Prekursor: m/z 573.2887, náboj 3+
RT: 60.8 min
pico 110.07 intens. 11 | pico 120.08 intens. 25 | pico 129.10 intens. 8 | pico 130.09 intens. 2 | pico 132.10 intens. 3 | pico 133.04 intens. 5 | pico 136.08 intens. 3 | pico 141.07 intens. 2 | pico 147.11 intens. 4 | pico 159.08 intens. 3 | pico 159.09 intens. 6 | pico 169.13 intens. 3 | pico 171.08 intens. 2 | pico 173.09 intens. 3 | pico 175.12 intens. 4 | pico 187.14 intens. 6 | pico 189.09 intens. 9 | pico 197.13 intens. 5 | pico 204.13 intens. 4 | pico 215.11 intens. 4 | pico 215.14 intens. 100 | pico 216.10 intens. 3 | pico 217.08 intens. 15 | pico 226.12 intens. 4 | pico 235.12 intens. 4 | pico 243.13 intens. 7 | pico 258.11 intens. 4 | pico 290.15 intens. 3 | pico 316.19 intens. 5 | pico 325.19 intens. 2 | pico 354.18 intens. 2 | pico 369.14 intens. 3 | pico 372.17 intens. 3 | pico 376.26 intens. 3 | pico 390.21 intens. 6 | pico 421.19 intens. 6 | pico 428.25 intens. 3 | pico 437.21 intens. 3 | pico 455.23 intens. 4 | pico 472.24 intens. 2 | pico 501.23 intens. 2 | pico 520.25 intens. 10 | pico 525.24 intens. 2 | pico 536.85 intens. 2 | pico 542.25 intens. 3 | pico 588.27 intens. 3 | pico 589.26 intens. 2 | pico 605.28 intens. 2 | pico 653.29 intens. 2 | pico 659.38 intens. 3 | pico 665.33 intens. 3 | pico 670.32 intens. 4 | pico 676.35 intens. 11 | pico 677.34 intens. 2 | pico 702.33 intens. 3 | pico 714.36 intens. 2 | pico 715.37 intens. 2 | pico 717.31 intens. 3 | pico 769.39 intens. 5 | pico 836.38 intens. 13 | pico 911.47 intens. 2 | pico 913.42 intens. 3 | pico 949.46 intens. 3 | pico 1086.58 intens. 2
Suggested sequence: TAGPQSQVLC[+57.0215]GVVMDR
Probability correct: 90%
Modifications: carbamidomethylation on C10; Theoretical neutral mass: 1716.8287 Da; Share of listed intensity explained: 23%; Protein match: Alpha-adducin (ADD1, P35611); Position in protein: 516-531; Organism: Homo sapiens; Residues whose order the peaks leave open: T1-A2, G3-Q5, G11-V12
Peak labels: 836.38 (y7); 676.35 (y6); 520.25 (y4); 421.19 (y3); 769.39 (b8); 133.04 (immonium C(cam)); 226.12 (int(AGP)); 175.12 (y1); 455.23 (b5); 670.32 (b7); 290.15 (y2); 949.46 (y8); 437.21 (b5-H2O); 542.25 (b6); 173.09 (b2); 653.29 (b7-NH3); 354.18 (int(AGPQ)); 525.24 (b6-NH3)

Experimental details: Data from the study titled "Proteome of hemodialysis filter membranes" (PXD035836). The sample under study is from Homo sapiens. Conditions of this sample: material: hemodialysis membrane eluate; clinical group: end stage renal disease; treatment: hemodialysis; extract: chaotropic buffer elution; time: day 5; method: Orbitrap Exploris 480 with FAIMS. Proteins were digested with trypsin. The technique used to fragment the peptides was HCD.